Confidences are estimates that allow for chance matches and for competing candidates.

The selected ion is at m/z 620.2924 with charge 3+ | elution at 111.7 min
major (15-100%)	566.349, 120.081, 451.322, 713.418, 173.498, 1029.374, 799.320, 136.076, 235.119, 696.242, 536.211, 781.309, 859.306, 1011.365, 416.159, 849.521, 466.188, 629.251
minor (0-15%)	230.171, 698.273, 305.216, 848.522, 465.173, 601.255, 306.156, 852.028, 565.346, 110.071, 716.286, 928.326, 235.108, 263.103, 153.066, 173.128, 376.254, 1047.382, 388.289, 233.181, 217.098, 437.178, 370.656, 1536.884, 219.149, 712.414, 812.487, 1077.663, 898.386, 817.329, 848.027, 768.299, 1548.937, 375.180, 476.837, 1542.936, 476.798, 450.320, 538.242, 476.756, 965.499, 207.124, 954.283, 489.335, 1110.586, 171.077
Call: DDPHAC[Carbamidomethyl]YSTVFDK[TMTpro]
Confidence in the match: firm
Modifications: carbamidomethylation on C6 and a TMTpro tag on K13
Elemental formula: C75[13C]7H120N18[15N]2O27S
Monoisotopic mass: 1857.8528 Da
Precursor mass error: +1.4 ppm
Backbone bonds with an ion: 8 of 12
Source protein: Albumin (ALB, P02769)
Location: 387-399
Assignments: 110.071 (immonium H) | 120.081 (immonium F) | 136.076 (immonium Y) | 207.124 (internal PH-28) | 235.108 (internal FD-28) | 235.119 (internal PH) | 263.103 (internal FD) | 305.216 (cleaved tag) | 306.156 (internal PHA) | 437.178 (a4) | 451.322 (y1) | 465.173 (b4) | 466.188 (internal PHAC[Carbamidomethyl]) | 536.211 (b5) | 566.349 (y2) | 629.251 (internal PHAC[Carbamidomethyl]Y) | 696.242 (b6) | 713.418 (y3) | 716.286 (internal PHAC[Carbamidomethyl]YS) | 812.487 (y4) | 859.306 (b7) | 928.326 (b8-18) | 1029.374 (b9-18) | 1047.382 (b9)

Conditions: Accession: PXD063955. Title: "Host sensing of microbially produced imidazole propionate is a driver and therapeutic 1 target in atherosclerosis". The sample was prepared from Mus musculus. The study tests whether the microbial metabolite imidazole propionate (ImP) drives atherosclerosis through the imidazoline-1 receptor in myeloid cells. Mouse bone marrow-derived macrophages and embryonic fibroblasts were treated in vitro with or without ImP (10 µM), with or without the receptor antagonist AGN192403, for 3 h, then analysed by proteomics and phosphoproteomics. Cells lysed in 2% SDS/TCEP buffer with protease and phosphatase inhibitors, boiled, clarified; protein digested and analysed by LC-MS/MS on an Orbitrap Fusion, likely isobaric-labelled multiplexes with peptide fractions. For digestion, trypsin was used. These are HCD spectra acquired on Orbitrap Fusion.